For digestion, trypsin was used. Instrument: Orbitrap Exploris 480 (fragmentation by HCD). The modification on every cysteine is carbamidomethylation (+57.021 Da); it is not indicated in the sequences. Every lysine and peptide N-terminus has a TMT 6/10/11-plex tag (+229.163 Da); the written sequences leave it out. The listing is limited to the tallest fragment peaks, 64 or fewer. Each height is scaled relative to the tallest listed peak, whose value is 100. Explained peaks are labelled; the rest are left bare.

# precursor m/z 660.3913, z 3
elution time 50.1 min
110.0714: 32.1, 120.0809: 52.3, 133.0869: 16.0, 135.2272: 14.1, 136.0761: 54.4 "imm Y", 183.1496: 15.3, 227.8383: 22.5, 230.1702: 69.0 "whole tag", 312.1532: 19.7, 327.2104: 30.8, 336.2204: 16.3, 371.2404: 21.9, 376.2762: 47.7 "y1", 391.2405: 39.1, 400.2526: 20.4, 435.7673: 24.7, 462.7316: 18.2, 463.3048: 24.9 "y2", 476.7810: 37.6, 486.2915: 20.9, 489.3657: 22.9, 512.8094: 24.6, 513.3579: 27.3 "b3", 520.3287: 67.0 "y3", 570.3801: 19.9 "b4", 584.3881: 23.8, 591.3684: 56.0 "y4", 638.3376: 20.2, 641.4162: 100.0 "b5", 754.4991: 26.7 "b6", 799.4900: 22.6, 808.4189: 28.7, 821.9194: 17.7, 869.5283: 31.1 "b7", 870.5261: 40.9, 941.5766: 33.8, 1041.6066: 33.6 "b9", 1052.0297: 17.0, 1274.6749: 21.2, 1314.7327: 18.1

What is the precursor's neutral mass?
1978.152 Da, from (m/z − 1.00728) × 3.

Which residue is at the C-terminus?
Lysine, symbol K.

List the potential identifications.
VALGALDTALYAAGSK (prob. 99%)